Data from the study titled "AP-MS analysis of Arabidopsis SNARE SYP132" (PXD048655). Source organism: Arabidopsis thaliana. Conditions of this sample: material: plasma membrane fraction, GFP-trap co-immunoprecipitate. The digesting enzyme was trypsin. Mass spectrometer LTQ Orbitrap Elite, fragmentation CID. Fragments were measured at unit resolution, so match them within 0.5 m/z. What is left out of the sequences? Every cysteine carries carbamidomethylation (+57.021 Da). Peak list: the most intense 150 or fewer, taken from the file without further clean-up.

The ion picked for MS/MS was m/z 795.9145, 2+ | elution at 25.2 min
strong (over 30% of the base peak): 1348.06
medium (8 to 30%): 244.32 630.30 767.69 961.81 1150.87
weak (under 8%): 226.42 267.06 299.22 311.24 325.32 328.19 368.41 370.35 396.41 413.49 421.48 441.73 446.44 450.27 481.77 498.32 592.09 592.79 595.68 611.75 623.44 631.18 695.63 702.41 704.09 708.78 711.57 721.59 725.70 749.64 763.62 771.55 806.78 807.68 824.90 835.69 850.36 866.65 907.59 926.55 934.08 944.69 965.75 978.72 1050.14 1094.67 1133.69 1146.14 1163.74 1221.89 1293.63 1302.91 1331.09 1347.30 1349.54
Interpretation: ALNAAGQVVHPSSDPK
Certainty: confident, 99%
Mods: none | Formula: C68H111N21O23 | Theoretical neutral mass: 1589.8162 Da | Matched intensity: 77% | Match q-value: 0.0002 | Precursor neutral mass: 1589.814 Da
Fragment ions:
  244.32 y2
  370.35 b4
  413.49 a5
  611.75 y12^2
  630.30 y6
  631.18 y6 13C
  725.70 b8
  749.64 y7-H2O
  767.69 y7
  807.68 b9-NH3
  866.65 y8
  944.69 b10-NH3
  961.81 b10
  965.75 y9
  1133.69 y11-NH3
  1150.87 y11
  1221.89 y12
  1348.06 b14